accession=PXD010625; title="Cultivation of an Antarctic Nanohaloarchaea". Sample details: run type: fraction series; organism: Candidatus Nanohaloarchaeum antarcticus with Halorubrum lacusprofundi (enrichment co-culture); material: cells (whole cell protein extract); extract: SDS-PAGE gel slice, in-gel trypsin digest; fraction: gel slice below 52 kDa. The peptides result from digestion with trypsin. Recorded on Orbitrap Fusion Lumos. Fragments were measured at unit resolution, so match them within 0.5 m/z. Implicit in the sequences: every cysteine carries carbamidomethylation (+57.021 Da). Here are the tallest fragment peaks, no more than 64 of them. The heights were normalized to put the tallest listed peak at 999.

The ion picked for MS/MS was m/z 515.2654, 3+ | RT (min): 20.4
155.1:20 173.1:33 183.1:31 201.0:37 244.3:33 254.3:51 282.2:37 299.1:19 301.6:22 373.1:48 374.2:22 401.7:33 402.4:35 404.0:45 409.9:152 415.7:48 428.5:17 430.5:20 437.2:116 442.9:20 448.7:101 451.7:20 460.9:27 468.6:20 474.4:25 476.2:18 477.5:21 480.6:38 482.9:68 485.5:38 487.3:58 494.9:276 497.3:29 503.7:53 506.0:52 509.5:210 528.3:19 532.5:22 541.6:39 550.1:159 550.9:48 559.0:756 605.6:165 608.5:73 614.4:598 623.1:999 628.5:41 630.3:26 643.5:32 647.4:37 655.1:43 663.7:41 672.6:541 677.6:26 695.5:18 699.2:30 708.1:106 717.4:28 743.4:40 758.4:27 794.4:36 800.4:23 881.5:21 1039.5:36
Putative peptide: EAVQQDRDDLARK (confident, 99%)
PTMs: none
Monoisotopic mass: 1542.7750 Da
Error: -0.4 ppm
Explained intensity: 61%
Bonds covered: 8 of 12
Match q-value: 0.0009
Observed mass: 1542.774 Da
Order not shown by the fragments: L10-K13
Ion assignments:
155.1 20 none
173.1 33 a2
183.1 31 b2-H2O
201.0 37 b2
244.3 33 none
254.3 51 none
282.2 37 b3-H2O
299.1 19 none
301.6 22 none
373.1 48 none
374.2 22 none
401.7 33 none
402.4 35 none
404.0 45 none
409.9 152 y10-H2O+++ or y10-NH3+++
415.7 48 none
428.5 17 none
430.5 20 none
437.2 116 y7++
442.9 20 none
448.7 101 y11+++
451.7 20 none
460.9 27 none
468.6 20 none
474.4 25 none
476.2 18 none
477.5 21 none
480.6 38 none
482.9 68 none
485.5 38 none
487.3 58 y4
494.9 276 y8++
497.3 29 none
503.7 53 none
506.0 52 none
509.5 210 precursor-H2O+++
528.3 19 none
532.5 22 none
541.6 39 none
550.1 159 y9-H2O++
550.9 48 none
559.0 756 y9++
605.6 165 none
608.5 73 none
614.4 598 none
623.1 999 y10++
628.5 41 none
630.3 26 none
643.5 32 none
647.4 37 none
655.1 43 none
663.7 41 none
672.6 541 y11++
677.6 26 none
695.5 18 none
699.2 30 none
708.1 106 y12++
717.4 28 y6
743.4 40 none
758.4 27 none
794.4 36 none
800.4 23 none
881.5 21 none
1039.5 36 none